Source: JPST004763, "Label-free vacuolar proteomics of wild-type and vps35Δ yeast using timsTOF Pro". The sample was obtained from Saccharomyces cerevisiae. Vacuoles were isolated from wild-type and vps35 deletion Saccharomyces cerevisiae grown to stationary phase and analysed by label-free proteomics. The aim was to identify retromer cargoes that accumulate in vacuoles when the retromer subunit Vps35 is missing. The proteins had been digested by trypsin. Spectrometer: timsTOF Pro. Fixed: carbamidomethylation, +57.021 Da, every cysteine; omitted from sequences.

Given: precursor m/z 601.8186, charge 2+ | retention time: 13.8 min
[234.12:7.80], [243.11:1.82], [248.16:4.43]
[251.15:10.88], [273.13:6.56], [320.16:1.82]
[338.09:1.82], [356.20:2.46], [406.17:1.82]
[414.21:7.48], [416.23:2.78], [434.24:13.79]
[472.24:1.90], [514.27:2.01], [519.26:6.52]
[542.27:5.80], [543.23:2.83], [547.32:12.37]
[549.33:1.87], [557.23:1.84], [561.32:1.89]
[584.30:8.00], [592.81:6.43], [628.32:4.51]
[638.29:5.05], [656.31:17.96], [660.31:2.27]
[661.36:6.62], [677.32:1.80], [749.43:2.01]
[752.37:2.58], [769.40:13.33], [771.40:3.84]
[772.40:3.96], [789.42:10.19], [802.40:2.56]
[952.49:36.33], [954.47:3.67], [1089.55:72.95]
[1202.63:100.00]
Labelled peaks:
  243.11 int(QN)
  248.16 y2
  251.15 b2
  406.17 int(YQN)
  414.21 b3
  416.23 y3-H2O
  434.24 y3
  519.26 int(YQNL)
  542.27 b4
  543.23 int(HYQN)
  547.32 y4
  592.81 prec-H2O²⁺
  628.32 a5
  656.31 b5
  661.36 y5
  752.37 b6-NH3
  769.40 b6
  771.40 y6-H2O
  772.40 y6-NH3
  789.42 y6
  952.49 y7
  1089.55 y8
  1202.63 prec
Proposed peptide: LHYQNLWTK
Match confidence: firm
Monoisotopic mass: 1201.6244 Da
Precursor error: -1.5 ppm
Share of listed intensity explained: 86%
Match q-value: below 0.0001
Source protein: Serine/threonine-protein kinase TOR1 (TOR1, P35169)
Position in protein: 1564-1572
Protein's organism: Saccharomyces cerevisiae
Order not shown by the fragments: T8-K9